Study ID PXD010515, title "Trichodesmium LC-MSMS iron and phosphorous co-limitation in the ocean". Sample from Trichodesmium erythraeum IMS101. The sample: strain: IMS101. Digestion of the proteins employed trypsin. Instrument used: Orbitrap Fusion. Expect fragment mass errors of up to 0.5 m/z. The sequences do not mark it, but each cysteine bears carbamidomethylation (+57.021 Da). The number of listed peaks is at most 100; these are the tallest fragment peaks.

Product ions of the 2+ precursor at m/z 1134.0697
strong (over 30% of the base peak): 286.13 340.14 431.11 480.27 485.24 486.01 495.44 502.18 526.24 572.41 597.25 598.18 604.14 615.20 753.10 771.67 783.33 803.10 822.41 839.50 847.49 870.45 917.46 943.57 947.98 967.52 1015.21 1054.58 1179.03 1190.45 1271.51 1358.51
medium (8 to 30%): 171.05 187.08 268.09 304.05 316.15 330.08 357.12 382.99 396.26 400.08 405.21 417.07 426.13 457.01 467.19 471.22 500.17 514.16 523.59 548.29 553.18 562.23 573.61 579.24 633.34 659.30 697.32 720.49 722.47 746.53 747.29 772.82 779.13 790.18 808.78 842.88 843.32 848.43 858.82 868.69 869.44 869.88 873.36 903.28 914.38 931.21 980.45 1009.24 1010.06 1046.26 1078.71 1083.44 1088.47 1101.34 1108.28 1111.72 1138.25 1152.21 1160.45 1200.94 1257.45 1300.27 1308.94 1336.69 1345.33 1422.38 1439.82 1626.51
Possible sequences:
1) SDTISELVSPTVAALETM[+15.9949]ATSK, probability 90%
Modified residues: oxidation on M18; Theoretical neutral mass: 2266.1250 Da; Matched intensity: 10%; Protein: Biotin carboxyl carrier protein of acetyl-CoA carboxylase (Tery_1314, Q116D5); Residues: 52-73; Observed mass: 2266.125 Da; Residues the ladder does not order: S1-T3, S5-E6, V8-A13, A14-L15, E16-T17, M18-K22
Fragment ions:
ion	m/z
b(3)-H2O	286.13
b(3)	304.05
b(4)	417.07
y(5)	553.18
b(6)-H2O	615.20
b(6)	633.34
b(7)	746.53
y(7)	783.33
b(9)-H2O	914.38
y(9)	967.52